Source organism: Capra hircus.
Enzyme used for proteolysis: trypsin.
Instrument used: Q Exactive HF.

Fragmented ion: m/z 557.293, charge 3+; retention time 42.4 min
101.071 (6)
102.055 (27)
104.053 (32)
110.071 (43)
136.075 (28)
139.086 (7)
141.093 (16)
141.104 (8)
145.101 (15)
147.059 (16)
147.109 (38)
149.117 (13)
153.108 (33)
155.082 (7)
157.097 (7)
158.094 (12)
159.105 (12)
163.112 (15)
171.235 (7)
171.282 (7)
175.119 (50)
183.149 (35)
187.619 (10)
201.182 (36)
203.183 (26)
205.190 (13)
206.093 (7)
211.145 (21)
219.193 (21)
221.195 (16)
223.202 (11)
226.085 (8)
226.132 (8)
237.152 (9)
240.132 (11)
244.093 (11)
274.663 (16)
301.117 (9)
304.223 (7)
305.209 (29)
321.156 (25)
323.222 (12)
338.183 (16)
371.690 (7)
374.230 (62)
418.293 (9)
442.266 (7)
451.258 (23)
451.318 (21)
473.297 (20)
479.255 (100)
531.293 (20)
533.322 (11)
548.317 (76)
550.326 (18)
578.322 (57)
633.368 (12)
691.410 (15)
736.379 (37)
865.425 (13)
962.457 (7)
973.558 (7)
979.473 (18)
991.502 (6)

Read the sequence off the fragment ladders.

With m/z 557.293 and charge 3+, the precursor has a neutral mass of 1668.857 Da.

Reading from the C-terminal end, the y series starts at water plus a proton (19.018):
y1 175.119: +156.101 = R
y2 338.183: +163.064 = Y
y3 451.258: +113.075 = L/I
y4 548.317: +97.059 = P
y6 736.379: +188.062 = perhaps G + M, or S + T (order unknown)
y7 865.425: +129.046 = E
y8 979.473: +114.048 = N
Interval from the last y ion to the full peptide (MH+): 690.39 = an unresolved gap

b ions: N-terminus first, starting mass one proton (1.007):
b ion 479.255: +478.248 = an unresolved gap
b ion 578.322: +99.067 = V
b ion 691.410: +113.088 = L/I
b ion 991.502: +300.092 = an unresolved gap

Joining the ladders at b 991.502 and y 736.379: 57.01 = G
Joining the ladders at b 991.502 and y 548.317: 131.05 = M

These singly charged ions give only part of the sequence: [gap 478.248]VLNEGMPLYR. Any L could be I.

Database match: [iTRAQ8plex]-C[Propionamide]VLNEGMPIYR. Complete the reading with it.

478.248: [iTRAQ8plex]-C[Propionamide], 478.252 by calculation
Total: 1668.863 Da calculated, 1668.857 Da from the precursor.

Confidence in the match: 0.90
Identified fragments: 175.119: y1, 338.183: y2, 451.258: y3, 548.317: y4, 274.663: y4^2+, 736.379: y6, 865.425: y7, 979.473: y8, 479.255: b1, 578.322: b2, 691.410: b3, 991.502: b6, 158.094: y1-NH3, 321.156: y2-NH3, 531.293: y4-NH3, 962.457: y8-NH3, 550.326: a2, 183.149: int(PI-CO), 211.145: int(PI), 244.093: int(NE), 102.055: E immonium, 104.053: M immonium, 136.075: Y immonium